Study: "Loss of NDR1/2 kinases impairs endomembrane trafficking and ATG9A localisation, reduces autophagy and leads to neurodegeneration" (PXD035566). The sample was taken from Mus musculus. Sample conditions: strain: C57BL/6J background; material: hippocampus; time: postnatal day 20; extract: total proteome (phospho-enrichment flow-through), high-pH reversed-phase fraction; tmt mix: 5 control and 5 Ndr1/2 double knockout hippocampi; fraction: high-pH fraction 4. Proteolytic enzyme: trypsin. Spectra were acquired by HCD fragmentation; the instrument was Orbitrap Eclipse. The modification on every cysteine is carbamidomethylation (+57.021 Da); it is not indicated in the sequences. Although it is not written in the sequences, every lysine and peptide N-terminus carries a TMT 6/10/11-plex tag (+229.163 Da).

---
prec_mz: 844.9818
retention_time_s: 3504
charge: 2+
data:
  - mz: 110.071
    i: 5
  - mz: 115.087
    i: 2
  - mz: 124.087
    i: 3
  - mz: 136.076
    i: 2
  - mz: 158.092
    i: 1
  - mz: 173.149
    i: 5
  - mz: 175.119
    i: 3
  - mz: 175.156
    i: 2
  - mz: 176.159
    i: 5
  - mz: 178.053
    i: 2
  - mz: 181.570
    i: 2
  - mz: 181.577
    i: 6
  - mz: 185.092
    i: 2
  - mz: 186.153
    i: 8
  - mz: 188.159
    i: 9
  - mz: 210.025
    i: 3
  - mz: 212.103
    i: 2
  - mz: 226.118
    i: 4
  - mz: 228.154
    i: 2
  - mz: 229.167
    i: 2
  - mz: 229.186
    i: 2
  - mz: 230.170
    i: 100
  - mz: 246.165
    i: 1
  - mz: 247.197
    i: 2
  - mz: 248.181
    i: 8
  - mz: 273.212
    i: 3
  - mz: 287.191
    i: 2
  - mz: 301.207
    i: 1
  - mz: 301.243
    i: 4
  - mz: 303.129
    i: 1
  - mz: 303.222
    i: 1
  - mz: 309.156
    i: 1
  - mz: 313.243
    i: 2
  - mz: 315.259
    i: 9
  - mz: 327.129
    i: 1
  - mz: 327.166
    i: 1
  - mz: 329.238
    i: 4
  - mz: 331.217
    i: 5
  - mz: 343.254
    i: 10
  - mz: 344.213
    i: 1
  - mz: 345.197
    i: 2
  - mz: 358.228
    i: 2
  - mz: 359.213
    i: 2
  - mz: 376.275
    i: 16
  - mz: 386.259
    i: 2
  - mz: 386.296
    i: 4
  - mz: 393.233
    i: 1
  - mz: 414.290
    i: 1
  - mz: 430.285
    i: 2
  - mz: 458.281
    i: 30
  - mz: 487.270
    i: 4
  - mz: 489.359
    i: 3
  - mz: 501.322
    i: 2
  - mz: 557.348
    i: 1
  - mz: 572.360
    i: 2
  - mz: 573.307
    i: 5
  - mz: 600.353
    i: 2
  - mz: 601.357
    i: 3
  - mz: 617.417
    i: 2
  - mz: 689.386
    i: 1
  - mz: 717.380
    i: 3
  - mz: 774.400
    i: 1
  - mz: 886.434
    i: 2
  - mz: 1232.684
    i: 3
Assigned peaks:
* 230.170 = cleaved tag
* 303.129 = internal-TNS
* 309.156 = internal-PQT-H2O
* 315.259 = a1
* 327.166 = internal-PQT
* 343.254 = b1
* 376.275 = y1
* 430.285 = a2
* 458.281 = b2
* 489.359 = y2
* 617.417 = y3
Proposed sequence: LDPQTNSSQIK
Assignment confidence: 99%
PTMs: only the fixed ones
Explained intensity: 54%
Bond coverage: 5 of 10
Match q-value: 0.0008
Neutral mass: 1687.949 Da